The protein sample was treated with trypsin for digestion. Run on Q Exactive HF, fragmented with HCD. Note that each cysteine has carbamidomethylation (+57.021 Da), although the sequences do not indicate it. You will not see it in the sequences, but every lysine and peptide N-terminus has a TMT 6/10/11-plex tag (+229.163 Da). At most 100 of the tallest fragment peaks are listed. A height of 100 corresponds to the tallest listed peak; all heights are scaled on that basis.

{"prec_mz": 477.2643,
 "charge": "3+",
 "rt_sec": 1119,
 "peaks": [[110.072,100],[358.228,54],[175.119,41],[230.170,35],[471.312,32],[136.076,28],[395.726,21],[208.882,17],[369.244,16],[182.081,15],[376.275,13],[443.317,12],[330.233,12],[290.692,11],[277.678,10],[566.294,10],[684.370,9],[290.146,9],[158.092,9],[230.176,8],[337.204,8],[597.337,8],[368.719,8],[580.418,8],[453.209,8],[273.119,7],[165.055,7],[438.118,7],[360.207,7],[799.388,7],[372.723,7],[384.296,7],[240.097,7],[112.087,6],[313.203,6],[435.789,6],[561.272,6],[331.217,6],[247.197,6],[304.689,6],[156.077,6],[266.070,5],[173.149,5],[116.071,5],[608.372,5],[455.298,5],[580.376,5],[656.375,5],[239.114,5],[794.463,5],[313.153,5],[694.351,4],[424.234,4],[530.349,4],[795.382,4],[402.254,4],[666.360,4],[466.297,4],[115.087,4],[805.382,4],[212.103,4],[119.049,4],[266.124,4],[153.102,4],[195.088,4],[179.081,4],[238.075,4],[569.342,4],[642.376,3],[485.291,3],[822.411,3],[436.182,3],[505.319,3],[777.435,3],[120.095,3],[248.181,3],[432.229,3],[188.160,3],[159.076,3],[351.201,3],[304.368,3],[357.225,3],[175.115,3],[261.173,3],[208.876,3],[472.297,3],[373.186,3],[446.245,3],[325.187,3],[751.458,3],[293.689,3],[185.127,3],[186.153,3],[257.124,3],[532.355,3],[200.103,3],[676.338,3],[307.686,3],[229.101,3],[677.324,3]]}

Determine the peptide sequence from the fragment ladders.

In neutral form, the 3+ precursor at m/z 477.2643 has a mass of 1428.771 Da.

The y ladder begins at 19.018 (water plus a proton) and is read from the C-terminus:
y1 175.119: +156.101 = R
y2 290.146: +115.027 = D
y3 453.209: +163.063 = Y
y4 566.294: +113.085 = L/I
y5 694.351: +128.057 = Q
y6 822.411: +128.060 = Q
MH+ - last y ion: 607.37 = unidentified residues

With a proton (1.007) as the starting point, the b ladder from the N-terminus reads:
b1 358.228: +357.221 = Q with the terminal +229.16
b2 471.312: +113.084 = L/I
b3 608.372: +137.060 = H

The peptide comes out as QIHQQLYDR, calculated mass 1428.768 Da. The steps do not tell L from I, so the letters chosen there are not shown by the ladders.

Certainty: near certain, 99%
Peak identities:
ion	m/z
y1	175.119
y2	290.146
y3	453.209
y4	566.294
y5	694.351
y6	822.411
b1	358.228
b2	471.312
b3	608.372
b3 2+	304.689
b4 2+	368.719
y1-NH3	158.092
y2-NH3	273.119
y3-NH3	436.182
y5-H2O	676.338
y5-NH3	677.324
y6-NH3	805.382
b4-NH3 2+	360.207
b5-NH3 2+	424.234
a1	330.233
a2	443.317
a3	580.376
internal QQ	257.124
internal HQ	266.124
Imm-H	110.072
Imm-R-NH3	112.087
Imm-Y	136.076
intact tag	230.170